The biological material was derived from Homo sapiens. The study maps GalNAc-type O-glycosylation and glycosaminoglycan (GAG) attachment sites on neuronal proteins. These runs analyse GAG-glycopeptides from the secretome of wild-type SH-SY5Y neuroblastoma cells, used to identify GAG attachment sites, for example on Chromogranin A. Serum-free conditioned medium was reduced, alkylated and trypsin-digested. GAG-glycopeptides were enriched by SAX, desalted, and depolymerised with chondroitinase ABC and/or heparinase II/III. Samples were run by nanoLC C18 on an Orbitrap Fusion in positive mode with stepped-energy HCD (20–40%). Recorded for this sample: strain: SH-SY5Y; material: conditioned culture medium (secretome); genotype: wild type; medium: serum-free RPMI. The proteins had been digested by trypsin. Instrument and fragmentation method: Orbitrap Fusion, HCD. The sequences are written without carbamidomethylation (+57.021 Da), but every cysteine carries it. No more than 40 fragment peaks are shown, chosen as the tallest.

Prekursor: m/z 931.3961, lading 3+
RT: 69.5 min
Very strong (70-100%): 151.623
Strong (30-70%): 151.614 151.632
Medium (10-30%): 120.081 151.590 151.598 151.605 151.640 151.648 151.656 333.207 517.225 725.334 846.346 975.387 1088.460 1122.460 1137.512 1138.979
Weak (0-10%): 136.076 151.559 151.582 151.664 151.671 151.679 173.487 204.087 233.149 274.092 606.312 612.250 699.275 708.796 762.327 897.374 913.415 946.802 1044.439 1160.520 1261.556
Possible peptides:
1. GSDSAVTSSGDTPVDFFFEFCDYNK - fairly confident
Modifications: only the fixed ones; Molecular formula: C123H170N28O45S; Calculated monoisotopic mass: 2791.1596 Da; Precursor mass error: +2.5 ppm; Intensity explained: 19%; Cleavages seen: 8 of 24; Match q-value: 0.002; Protein: Fascin (FSCN1, Q16658); Measured neutral mass: 2791.166 Da; Peptide ends: one end was not made by the enzyme; Residues the ladder does not order: G1-V6, T7-S8, S9-V14, C21-K25
Annotation: {"b6": 517.225, "immonium F": 120.081, "y7": 975.387, "y8": 1122.460, "y6": 846.346, "b14": 1261.556, "immonium Y": 136.076, "y5": 699.275, "y17++": 1044.439, "y10++": 708.796}